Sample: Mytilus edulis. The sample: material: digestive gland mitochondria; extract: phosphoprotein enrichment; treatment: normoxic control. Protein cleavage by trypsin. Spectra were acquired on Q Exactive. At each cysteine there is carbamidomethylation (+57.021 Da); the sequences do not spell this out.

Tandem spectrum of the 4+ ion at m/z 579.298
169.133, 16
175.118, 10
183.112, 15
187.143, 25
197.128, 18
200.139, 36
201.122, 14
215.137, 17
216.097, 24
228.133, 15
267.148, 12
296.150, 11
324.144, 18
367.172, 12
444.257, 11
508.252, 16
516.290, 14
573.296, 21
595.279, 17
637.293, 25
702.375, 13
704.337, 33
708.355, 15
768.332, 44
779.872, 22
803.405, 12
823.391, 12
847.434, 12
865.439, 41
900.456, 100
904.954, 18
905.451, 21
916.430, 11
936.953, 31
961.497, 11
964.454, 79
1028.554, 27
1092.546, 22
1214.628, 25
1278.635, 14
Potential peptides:
1. LTNLDLTQHWKPVMEVM[Oxidation]SR 98%
Modifications: oxidation on M17
Calculated monoisotopic mass: 2313.1610 Da
Matched intensity: 66%
Bonds covered: 10 of 18
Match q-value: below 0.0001
Peak labels:
169.133, 16 (?)
175.118, 10 (y(1))
183.112, 15 (?)
187.143, 25 (a(2))
197.128, 18 (b(2)-H2O)
200.139, 36 (?)
201.122, 14 (?)
215.137, 17 (b(2))
216.097, 24 (?)
228.133, 15 (?)
267.148, 12 (?)
296.150, 11 (?)
324.144, 18 (?)
367.172, 12 (int TQH)
444.257, 11 (y(4)-CH4SO)
508.252, 16 (y(4))
516.290, 14 (?)
573.296, 21 (y(5)-CH4SO)
595.279, 17 (?)
637.293, 25 (y(5))
702.375, 13 (?)
704.337, 33 (y(6)-CH4SO)
708.355, 15 (y(11)(2+))
768.332, 44 (y(6))
779.872, 22 (?)
803.405, 12 (y(7)-CH4SO)
823.391, 12 (?)
847.434, 12 (?)
865.439, 41 (?)
900.456, 100 (y(8)-CH4SO)
904.954, 18 (y(15)-CH4SO(2+))
905.451, 21 (y(15)-CH4SO(2+)+i)
916.430, 11 (?)
936.953, 31 (y(15)(2+))
961.497, 11 (?)
964.454, 79 (y(8))
1028.554, 27 (y(9)-CH4SO)
1092.546, 22 (y(9))
1214.628, 25 (y(10)-CH4SO)
1278.635, 14 (y(10))